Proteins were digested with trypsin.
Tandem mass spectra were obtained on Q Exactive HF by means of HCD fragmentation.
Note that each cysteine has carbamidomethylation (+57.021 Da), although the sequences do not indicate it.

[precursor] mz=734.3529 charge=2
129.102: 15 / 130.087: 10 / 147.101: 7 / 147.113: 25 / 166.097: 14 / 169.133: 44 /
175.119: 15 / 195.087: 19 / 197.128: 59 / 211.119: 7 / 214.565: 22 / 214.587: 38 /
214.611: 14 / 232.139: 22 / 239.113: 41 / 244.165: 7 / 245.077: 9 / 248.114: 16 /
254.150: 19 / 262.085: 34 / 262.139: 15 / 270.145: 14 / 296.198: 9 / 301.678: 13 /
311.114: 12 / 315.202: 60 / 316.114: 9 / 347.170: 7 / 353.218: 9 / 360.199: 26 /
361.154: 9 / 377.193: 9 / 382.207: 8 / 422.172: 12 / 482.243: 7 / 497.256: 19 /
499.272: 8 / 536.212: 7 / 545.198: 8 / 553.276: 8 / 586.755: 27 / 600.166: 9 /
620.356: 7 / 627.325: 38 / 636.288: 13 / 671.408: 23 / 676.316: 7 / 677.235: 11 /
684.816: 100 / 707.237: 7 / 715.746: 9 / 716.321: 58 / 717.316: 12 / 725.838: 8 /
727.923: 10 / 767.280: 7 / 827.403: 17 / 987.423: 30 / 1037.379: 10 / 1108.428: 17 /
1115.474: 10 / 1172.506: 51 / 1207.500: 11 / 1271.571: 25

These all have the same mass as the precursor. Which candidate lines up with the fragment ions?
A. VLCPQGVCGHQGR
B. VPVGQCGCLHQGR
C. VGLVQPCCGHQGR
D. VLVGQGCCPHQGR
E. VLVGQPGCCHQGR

Result: B, VPVGQCGCLHQGR.

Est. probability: 0.99
What each peak is: 175.119: y1 | 232.139: y2 | 360.199: y3 | 497.256: y4 | 987.423: y8 | 1115.474: y9 | 1172.506: y10 | 586.755: y10^2 | 1271.571: y11 | 636.288: y11^2 | 684.816: y12^2 | 197.128: b2 | 296.198: b3 | 353.218: b4 | 169.133: a2 | 725.838: parent-NH3^2 | 254.150: int PVG | 382.207: int PVGQ